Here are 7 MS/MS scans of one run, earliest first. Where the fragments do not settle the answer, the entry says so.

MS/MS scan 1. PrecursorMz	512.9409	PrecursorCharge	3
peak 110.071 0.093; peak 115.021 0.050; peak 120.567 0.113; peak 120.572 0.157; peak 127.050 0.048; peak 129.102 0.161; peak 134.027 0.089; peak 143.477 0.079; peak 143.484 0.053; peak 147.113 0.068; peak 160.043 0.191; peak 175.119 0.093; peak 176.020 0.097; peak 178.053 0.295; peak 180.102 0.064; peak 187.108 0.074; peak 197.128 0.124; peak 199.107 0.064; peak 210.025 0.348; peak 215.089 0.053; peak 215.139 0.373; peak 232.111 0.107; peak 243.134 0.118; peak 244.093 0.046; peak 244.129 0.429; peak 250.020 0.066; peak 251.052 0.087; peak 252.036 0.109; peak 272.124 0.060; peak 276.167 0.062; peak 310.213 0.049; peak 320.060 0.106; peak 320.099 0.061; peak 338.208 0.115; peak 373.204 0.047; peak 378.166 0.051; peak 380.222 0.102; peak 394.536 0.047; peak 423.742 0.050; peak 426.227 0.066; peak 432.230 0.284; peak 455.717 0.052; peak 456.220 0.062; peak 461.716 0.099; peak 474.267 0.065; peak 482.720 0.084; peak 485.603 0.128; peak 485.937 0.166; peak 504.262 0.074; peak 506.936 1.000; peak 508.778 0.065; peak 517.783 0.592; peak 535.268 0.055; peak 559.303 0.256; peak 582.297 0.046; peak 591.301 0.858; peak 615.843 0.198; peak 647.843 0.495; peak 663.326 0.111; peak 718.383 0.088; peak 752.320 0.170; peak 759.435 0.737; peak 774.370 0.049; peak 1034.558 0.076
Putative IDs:
1) ELIM[Oxidation]STKEQK[Carbamidomethyl]TR [60%]
2) ELIM[Oxidation]STKE[Carbamidomethyl]QKTR [15%]
Peak annotations (top candidate): {"506.936": "prec-H2O³⁺", "591.301": "y9²⁺", "517.783": "y8²⁺", "647.843": "y10²⁺", "215.139": "a2", "432.230": "y10³⁺", "559.303": "y9-CH4SO²⁺", "615.843": "y10-CH4SO²⁺", "243.134": "b2", "338.208": "b3-H2O", "175.119": "y1", "718.383": "y5", "1034.558": "y8", "508.778": "y8-H2O²⁺", "474.267": "y7²⁺", "276.167": "y2", "423.742": "y6²⁺", "394.536": "y9³⁺", "582.297": "y9-H2O²⁺"}

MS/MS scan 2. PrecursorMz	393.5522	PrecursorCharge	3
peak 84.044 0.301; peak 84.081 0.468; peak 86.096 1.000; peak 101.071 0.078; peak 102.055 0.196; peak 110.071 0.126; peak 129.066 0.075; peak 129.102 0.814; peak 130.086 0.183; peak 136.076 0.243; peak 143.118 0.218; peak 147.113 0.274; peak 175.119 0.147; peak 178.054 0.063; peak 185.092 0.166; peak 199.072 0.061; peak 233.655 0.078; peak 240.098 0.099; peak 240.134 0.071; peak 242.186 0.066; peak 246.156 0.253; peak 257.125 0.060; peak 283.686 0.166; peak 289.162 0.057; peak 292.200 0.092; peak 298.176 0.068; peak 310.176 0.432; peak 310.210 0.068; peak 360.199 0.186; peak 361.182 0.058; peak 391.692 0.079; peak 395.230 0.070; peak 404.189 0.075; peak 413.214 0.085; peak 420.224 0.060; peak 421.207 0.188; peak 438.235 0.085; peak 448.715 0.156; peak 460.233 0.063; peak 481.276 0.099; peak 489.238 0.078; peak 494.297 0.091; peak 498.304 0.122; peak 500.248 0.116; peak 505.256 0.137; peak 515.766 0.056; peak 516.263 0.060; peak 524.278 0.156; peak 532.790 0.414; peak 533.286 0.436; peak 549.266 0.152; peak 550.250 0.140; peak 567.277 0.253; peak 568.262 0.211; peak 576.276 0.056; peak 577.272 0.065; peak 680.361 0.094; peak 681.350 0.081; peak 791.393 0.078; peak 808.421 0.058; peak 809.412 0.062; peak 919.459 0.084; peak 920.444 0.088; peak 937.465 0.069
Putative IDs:
1) IKQ[Deamidated]QIEQYK [35%]
2) IKQQ[Deamidated]IEQYK [35%]
Peak annotations (top candidate): {"86.096": "Imm-L/I", "129.102": "y1-H2O", "84.081": "Imm-K-NH3", "533.286": "y8²⁺", "310.176": "y2", "84.044": "Imm-E-H2O", "147.113": "y1", "567.277": "y4", "136.076": "Imm-Y", "102.055": "Imm-E", "421.207": "y3-NH3", "130.086": "y1-NH3", "524.278": "y8-H2O²⁺", "549.266": "y4-H2O", "550.250": "y4-NH3", "481.276": "b4-H2O", "680.361": "y5", "920.444": "y7-NH3", "438.235": "y3", "919.459": "y7-H2O", "791.393": "y6-NH3", "101.071": "Imm-Q", "937.465": "y7", "298.176": "b5-NH3²⁺", "242.186": "b2", "460.233": "y7-H2O²⁺", "420.224": "y3-H2O", "808.421": "y6"}

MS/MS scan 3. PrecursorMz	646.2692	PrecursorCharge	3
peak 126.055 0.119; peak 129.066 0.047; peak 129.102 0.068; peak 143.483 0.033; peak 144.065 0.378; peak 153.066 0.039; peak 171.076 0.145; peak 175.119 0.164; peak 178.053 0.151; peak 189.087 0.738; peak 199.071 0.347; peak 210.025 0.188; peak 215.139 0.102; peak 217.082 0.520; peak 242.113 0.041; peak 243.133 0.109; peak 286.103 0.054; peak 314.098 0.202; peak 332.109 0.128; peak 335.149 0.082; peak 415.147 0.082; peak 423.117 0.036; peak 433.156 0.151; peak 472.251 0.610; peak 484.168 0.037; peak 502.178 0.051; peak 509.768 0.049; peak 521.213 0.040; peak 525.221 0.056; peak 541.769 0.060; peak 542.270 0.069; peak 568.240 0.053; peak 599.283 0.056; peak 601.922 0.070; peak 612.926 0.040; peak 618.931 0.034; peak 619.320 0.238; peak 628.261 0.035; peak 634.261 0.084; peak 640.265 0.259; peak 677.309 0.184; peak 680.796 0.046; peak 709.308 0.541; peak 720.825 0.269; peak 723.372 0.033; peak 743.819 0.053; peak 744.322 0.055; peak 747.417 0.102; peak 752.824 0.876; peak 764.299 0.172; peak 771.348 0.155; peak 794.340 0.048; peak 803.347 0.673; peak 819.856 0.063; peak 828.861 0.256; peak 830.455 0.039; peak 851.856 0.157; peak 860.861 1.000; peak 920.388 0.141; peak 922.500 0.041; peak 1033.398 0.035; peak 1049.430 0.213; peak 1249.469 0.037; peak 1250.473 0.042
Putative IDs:
1) DTDTSGM[Dioxidation]DSTM[Oxidation]KFPAER [90%]
Peak annotations: {"860.861": "y15²⁺", "752.824": "y13²⁺", "189.087": "a2", "803.347": "y14²⁺", "472.251": "y4", "709.308": "y12²⁺", "217.082": "b2", "199.071": "b2-H2O", "720.825": "y13-CH4SO²⁺", "640.265": "prec-H2O³⁺", "828.861": "y15-CH4SO²⁺", "619.320": "y5", "314.098": "b3-H2O", "677.309": "y12-CH4SO²⁺", "175.119": "y1", "851.856": "y15-H2O²⁺", "771.348": "y14-CH4SO²⁺", "433.156": "b4", "332.109": "b3", "747.417": "y6", "415.147": "b4-H2O", "542.270": "y9²⁺+i", "541.769": "y9²⁺", "599.283": "y10²⁺", "744.322": "y13-H2O²⁺+i", "743.819": "y13-H2O²⁺", "502.178": "b5-H2O", "509.768": "y9-CH4SO²⁺", "794.340": "y14-H2O²⁺", "680.796": "y11²⁺", "830.455": "y7-CH4SO", "423.117": "SGM[Dioxidation]D internal"}

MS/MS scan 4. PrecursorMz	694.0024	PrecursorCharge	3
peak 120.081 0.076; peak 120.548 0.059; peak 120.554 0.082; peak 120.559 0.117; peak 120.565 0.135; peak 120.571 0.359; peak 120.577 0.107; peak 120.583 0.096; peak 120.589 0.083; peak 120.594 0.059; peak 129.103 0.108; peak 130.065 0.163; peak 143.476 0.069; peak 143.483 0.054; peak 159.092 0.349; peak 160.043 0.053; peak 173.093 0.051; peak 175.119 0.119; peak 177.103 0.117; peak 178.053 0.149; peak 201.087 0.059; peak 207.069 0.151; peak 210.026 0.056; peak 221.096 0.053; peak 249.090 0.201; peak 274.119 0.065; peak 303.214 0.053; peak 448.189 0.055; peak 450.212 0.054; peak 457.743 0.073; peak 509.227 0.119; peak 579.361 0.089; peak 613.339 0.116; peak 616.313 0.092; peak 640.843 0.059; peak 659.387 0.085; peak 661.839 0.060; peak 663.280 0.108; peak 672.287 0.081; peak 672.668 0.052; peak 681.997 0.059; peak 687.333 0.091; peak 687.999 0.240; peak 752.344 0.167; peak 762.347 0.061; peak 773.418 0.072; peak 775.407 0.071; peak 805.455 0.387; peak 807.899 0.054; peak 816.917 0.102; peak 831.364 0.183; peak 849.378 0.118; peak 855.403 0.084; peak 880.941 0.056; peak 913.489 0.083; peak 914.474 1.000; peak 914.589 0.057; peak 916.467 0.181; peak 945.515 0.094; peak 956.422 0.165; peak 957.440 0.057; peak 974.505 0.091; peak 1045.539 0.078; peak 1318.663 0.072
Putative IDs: none found

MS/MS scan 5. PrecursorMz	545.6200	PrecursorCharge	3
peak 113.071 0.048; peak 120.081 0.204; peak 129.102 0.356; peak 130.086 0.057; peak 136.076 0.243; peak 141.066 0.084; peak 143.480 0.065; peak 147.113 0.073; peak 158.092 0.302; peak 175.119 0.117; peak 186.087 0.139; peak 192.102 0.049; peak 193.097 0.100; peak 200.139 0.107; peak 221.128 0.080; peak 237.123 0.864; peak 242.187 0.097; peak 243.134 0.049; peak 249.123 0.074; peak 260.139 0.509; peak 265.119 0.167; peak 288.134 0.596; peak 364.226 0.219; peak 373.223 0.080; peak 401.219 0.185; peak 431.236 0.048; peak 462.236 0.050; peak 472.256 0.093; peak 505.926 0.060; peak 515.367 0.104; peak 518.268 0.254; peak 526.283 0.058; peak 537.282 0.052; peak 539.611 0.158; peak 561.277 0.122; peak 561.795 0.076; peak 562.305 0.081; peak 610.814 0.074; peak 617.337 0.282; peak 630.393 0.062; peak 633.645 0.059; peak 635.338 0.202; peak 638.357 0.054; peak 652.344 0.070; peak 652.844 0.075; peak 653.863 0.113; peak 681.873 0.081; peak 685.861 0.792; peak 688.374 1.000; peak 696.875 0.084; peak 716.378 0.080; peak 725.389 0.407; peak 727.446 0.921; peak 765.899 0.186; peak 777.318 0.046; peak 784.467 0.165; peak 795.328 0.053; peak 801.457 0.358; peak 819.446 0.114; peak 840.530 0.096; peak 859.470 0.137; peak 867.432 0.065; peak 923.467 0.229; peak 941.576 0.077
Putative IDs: unidentified

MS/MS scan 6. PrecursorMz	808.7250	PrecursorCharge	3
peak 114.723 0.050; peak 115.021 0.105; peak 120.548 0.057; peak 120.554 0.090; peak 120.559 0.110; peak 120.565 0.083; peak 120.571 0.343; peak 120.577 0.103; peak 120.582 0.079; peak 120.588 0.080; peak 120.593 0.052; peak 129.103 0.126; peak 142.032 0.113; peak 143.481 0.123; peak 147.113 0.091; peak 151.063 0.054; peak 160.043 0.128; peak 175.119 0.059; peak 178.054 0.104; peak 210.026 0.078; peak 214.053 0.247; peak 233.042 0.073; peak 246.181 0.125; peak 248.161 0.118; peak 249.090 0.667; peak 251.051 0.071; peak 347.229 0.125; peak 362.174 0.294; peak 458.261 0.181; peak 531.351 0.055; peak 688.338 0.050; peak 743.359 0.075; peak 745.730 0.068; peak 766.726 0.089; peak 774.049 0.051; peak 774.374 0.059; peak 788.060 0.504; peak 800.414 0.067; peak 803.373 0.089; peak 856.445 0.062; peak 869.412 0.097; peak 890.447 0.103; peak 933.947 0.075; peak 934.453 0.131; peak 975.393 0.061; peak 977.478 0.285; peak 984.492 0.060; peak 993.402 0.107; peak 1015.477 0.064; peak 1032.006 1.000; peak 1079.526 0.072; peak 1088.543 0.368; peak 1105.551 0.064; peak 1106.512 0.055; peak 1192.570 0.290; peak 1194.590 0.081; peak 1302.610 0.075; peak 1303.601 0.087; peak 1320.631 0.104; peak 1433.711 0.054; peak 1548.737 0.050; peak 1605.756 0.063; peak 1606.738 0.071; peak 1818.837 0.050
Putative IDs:
1) TM[Oxidation]IPVSENARN[Deamidated]ASSYNTLPDVK [55%]
2) TM[Oxidation]IPVSEN[Deamidated]ARNASSYNTLPDVK [30%]
Peak annotations (top candidate): {"1032.006": "y19²⁺", "249.090": "b2", "1088.543": "y20²⁺", "362.174": "b3", "458.261": "y4", "934.453": "y17²⁺+i", "129.103": "y1-H2O", "246.181": "y2", "147.113": "y1", "1194.590": "y11", "933.947": "y17²⁺", "1105.551": "y10-H2O", "774.374": "b7", "688.338": "y19³⁺"}

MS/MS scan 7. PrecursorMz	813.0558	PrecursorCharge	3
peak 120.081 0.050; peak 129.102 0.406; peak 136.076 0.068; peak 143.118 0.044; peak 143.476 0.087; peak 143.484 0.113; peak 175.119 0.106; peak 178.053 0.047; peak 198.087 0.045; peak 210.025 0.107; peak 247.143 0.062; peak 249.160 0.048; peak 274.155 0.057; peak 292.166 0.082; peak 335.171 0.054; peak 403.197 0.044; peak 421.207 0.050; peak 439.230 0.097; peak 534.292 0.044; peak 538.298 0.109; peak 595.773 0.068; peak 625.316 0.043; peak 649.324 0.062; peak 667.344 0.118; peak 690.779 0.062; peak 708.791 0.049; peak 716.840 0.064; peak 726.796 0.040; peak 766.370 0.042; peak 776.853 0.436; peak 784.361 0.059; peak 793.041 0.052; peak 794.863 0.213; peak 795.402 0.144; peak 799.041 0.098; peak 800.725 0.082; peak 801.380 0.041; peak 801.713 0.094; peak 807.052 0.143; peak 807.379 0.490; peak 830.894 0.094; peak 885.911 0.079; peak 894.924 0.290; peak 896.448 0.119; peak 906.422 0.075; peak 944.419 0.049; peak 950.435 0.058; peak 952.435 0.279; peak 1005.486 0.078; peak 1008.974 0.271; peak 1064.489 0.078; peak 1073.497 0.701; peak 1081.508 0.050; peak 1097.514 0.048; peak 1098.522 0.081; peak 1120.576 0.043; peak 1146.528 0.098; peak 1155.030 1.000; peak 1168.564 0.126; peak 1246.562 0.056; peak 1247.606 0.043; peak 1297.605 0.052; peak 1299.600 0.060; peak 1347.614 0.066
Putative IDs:
1) KYELDQEVIEASNTQEVTYR with a sodium ion in place of a proton (+21.982 Da) (unlocalised) [90%]
Peak annotations: {"1155.030": "y19²⁺", "1073.497": "y18²⁺", "807.379": "prec-NH3³⁺", "894.924": "y15²⁺", "952.435": "y16²⁺", "1008.974": "y17²⁺", "795.402": "y6", "807.052": "prec-H2O³⁺", "1168.564": "y10", "896.448": "y7", "667.344": "y5", "538.298": "y4", "175.119": "y1", "1146.528": "y19-NH3²⁺", "439.230": "y3", "830.894": "y14²⁺", "292.166": "b2", "885.911": "b15²⁺", "1005.486": "b8", "1064.489": "y18-H2O²⁺", "906.422": "b7", "136.076": "Imm-Y", "716.840": "y12²⁺", "649.324": "b5", "950.435": "b16²⁺", "274.155": "b2-H2O", "421.207": "b3", "1097.514": "y9", "403.197": "b3-H2O", "534.292": "b4", "766.370": "y13²⁺"}

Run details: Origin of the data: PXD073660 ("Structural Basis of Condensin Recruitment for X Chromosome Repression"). Species of origin: Caenorhabditis elegans. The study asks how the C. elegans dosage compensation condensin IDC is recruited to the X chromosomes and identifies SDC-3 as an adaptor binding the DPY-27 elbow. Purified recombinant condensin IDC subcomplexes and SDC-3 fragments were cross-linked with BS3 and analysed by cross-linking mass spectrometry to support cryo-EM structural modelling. Recorded for this sample: treatment: BS3 cross-linking; dose: 0.5 mM BS3; extract: in-gel trypsin digest of cross-linked bands. The protease here was trypsin. Tandem mass spectra were obtained on Orbitrap Ascend.